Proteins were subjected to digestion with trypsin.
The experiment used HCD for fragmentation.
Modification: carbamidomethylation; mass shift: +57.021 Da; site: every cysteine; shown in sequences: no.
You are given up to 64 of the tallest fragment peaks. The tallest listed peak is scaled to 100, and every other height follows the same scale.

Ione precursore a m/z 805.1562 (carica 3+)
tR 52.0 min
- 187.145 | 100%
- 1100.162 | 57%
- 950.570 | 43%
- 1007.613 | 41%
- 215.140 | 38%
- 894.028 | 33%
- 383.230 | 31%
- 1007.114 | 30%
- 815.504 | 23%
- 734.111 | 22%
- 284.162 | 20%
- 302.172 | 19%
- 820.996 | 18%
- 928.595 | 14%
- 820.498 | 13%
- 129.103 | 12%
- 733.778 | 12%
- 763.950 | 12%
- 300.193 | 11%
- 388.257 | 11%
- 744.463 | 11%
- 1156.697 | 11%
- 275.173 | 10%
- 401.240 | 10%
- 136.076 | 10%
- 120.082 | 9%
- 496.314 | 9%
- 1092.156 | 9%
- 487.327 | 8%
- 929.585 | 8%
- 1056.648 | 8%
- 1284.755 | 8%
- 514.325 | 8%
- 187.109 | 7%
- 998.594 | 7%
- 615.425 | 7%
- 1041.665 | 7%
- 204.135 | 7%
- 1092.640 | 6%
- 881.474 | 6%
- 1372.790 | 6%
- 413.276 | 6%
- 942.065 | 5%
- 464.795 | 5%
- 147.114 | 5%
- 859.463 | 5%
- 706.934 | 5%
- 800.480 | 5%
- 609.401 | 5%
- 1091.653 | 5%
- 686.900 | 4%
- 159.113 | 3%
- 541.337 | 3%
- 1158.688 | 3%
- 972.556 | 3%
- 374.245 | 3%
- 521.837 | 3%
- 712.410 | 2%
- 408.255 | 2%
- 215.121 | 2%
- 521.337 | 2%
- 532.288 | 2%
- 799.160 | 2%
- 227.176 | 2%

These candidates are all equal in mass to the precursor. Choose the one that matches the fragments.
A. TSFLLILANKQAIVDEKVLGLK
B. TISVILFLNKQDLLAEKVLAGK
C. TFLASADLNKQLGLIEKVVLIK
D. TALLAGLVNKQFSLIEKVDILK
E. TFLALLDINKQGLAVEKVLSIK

Candidate B, TISVILFLNKQDLLAEKVLAGK.

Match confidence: near certain, 99%
Peaks accounted for:
120.082	immonium F
129.103	y_1-H2O
147.114	y_1
187.109	y_2-NH3
187.145	a_2
204.135	y_2
215.140	b_2
227.176	internal IL
275.173	y_3
284.162	b_3-H2O
300.193	internal ISV
302.172	b_3
374.245	internal ILF
383.230	b_4-H2O
388.257	y_4
401.240	b_4
408.255	y_8 2+
413.276	internal ISVI
464.795	y_9 2+
487.327	y_5
496.314	b_5-H2O
514.325	b_5
521.337	y_10 2+
521.837	y_10 2+ M+1
609.401	b_6-H2O
615.425	y_6
686.900	b_12 2+
706.934	y_13 2+
733.778	y_20 3+
734.111	y_20 3+ M+1
744.463	y_7
763.950	y_14 2+
799.160	p-H2O 3+
815.504	y_8
820.498	y_15 2+
820.996	y_15 2+ M+1
894.028	y_16 2+
928.595	y_9
942.065	y_17-NH3 2+
950.570	y_17 2+
998.594	y_18-NH3 2+
1007.114	y_18 2+
1007.613	y_18 2+ M+1
1041.665	y_10
1056.648	y_19 2+
1091.653	y_20-NH3 2+
1092.156	y_20-NH3 2+ M+1
1100.162	y_20 2+
1156.697	y_11
1284.755	y_12
1372.790	b_12